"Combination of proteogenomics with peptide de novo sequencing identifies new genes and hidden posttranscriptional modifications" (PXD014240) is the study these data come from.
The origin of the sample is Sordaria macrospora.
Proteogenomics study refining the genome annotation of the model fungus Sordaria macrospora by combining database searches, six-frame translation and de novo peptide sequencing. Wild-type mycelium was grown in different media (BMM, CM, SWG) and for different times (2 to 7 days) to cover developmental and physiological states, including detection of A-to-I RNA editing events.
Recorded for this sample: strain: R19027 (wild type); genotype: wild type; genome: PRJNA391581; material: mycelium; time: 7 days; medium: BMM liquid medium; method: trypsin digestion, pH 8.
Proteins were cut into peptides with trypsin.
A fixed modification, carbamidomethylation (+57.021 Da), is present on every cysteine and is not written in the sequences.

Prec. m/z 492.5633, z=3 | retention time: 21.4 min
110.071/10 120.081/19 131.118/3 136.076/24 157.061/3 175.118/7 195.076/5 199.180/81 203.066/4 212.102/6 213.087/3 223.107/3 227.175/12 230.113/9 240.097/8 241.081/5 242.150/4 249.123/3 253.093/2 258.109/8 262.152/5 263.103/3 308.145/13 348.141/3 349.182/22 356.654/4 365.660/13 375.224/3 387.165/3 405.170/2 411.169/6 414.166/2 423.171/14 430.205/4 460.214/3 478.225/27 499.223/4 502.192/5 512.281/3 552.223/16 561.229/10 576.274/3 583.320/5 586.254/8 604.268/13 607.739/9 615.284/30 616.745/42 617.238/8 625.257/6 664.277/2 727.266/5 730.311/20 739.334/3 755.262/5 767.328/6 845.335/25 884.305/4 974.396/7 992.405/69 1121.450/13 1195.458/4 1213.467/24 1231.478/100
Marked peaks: 175.118: y1 +R | 262.152: y2 +S | 349.182: y3 +S | 478.225: y4 +E | 615.284: y5 +H | 308.145: y5^2+ | 730.311: y6 +D | 365.660: y6^2+ | 845.335: y7 +D | 423.171: y7^2+ | 992.405: y8 +F | 1121.450: y9 +E | 561.229: y9^2+ | 625.257: y10^2+ +Q | 227.175: b2 +LI | 460.214: y4-H2O | 356.654: y6-H2O^2+ | 414.166: y7-H2O^2+ | 974.396: y8-H2O | 552.223: y9-H2O^2+ | 616.745: y10-NH3^2+ | 199.180: a2 | 230.113: int. QE-CO | 240.097: int. QE-H2O | 242.150: int. IQ | 253.093: int. DH | 258.109: int. QE | 263.103: int. FD | 110.071: immonium H | 120.081: immonium F
Match: LIQEFDDHESSR
P(correct): 99%
Competing matches: none
PTMs: none | Molecular formula: C62H94N18O24 | Mass error: -0.5 ppm | Backbone bonds with an ion: 10 of 11 | Protein match: ABC transporter domain-containing protein (SMACR_09589, A0A8S8ZD37) | Organism: Sordaria macrospora | Precursor neutral mass: 1474.668 Da | Residues the ladder does not order: none
Probable co-eluting peptide: RSEGSSYASDDDIAHLDK, 4+, precursor 492.22. Ions: 375.224: y3 | 430.205: b4 | 512.281: y4 | 583.320: y5 | 604.268: b6 | 767.328: b7